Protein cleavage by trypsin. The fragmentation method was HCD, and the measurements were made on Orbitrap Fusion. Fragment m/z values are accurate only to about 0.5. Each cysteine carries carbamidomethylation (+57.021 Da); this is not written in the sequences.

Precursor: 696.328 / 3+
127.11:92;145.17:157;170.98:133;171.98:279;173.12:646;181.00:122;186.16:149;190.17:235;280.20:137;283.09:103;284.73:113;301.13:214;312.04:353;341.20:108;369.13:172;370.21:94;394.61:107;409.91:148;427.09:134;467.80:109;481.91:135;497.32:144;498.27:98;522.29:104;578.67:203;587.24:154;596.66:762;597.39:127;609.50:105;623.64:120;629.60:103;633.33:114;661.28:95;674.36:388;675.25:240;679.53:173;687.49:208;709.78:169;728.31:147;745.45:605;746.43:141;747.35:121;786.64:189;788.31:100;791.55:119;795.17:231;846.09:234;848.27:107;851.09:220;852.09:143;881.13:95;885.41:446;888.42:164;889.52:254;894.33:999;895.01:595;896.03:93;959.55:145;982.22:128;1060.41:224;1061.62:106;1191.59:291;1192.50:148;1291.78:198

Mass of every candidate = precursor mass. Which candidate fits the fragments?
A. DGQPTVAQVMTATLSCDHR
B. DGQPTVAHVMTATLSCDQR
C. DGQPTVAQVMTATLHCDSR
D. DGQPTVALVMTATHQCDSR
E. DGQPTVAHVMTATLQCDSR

Which one? A, DGQPTVAQVMTATLSCDHR. Matched b and y ions: 17 for A, 7 for B, 14 for C, 7 for D and 6 for E.

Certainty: 0.99
Peak identities: 312.04 = y2+ +HR, 427.09 = y3+ +D, 587.24 = y4+ +C, 674.36 = y5+ +S, 888.42 = y7+ +TL, 959.55 = y8+ +A, 1060.41 = y9+ +T, 1191.59 = y10+ +M, 709.78 = y12++ +QV, 745.45 = y13++ +A, 795.17 = y14++ +V, 894.33 = y16++ +PT, 173.12 = b2+ +DG, 301.13 = b3+ +Q, 283.09 = b3-H2O+, 145.17 = a2+, 596.66 = y16+++ or y10++, 885.41 = y16-H2O++ or y16-NH3++, 1192.50 = y10+ isotope